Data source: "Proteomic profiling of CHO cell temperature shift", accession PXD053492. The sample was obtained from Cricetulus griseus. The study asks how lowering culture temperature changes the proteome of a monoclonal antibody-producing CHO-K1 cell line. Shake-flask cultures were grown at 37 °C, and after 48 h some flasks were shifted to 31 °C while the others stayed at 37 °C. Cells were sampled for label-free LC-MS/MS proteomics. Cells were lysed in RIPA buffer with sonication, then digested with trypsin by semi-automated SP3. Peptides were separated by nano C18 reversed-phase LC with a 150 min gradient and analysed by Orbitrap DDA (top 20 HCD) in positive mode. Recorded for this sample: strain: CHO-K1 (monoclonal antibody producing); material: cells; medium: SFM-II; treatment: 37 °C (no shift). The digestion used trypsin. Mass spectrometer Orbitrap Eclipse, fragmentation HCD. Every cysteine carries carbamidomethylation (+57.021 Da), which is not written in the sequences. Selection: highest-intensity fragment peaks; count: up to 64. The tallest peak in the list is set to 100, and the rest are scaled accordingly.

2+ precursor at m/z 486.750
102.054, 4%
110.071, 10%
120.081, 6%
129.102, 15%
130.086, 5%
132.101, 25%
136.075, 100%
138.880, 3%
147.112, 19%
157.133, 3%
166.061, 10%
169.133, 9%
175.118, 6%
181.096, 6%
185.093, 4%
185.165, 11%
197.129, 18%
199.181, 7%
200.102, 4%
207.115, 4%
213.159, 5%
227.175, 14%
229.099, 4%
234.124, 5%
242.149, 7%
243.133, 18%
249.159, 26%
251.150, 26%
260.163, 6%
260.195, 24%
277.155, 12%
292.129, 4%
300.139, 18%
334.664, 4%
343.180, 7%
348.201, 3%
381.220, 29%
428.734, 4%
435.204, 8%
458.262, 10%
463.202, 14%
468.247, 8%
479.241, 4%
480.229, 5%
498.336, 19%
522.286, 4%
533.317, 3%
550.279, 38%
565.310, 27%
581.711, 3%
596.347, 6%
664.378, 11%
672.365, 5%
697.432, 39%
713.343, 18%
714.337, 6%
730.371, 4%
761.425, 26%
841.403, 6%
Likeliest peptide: IHPMAYQL (99%)
Modified residues: none
Chemical formula: C45H69N11O11S
Calculated monoisotopic mass: 971.4899 Da
Matched intensity: 40%
Protein: Casein kinase II subunit beta (Csnk2b, G3HZG2)
Residues: 192-199
Taxon: Cricetulus griseus
Specificity: one end was not made by the enzyme
Order not fixed by the main ion series: I1-H2
Peak assignments: H immonium = 110.071; y1 = 132.101; Y immonium = 136.075; y2-H2O = 242.149; y2-NH3 = 243.133; b2 = 251.150; y2 = 260.163; int(PMA) = 300.139; b3 = 348.201; int(PMAY) = 463.202; b4 = 479.241; a5 = 522.286; b5 = 550.279; b6 = 713.343; b7 = 841.403